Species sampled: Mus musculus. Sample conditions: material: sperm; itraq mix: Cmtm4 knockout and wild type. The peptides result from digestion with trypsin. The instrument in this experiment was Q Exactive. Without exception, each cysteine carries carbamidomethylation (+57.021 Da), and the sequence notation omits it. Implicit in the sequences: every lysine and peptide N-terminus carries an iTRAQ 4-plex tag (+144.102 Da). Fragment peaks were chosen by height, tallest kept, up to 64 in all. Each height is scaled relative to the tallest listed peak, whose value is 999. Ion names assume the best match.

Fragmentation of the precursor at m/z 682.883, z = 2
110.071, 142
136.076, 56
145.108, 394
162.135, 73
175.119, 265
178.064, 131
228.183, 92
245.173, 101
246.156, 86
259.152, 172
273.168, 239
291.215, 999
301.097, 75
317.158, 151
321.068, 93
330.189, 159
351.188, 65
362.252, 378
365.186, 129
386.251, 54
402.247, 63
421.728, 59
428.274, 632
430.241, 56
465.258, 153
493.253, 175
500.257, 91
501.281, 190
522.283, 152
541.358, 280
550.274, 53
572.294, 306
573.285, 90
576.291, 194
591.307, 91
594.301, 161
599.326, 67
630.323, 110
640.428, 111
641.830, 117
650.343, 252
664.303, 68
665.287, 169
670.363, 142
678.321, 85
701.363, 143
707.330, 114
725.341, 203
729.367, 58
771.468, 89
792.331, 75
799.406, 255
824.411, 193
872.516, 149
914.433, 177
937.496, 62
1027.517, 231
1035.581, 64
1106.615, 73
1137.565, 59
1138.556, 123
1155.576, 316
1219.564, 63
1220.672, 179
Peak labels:
291.215  y(1) +K
428.274  y(2) +H
541.358  y(3) +L
640.428  y(4) +V
771.468  y(5) +M
872.516  y(6) +T
1035.581  y(7) +Y
1106.615  y(8) +A
259.152  b(1) +N
330.189  b(2) +A
493.253  b(3) +Y
594.301  b(4) +T
725.341  b(5) +M
824.411  b(6) +V
937.496  b(7) +L
576.291  b(4)-H2O
707.330  b(5)-H2O
465.258  a(3)
110.071  imm(H)
136.076  imm(Y)
145.108  cleaved tag
Sequences that fit:
#1 NAYTMVLHK, probability 99%
Molecular formula: C56[13C]6H101N15[15N]2O15S | Cleavages seen: 8 of 8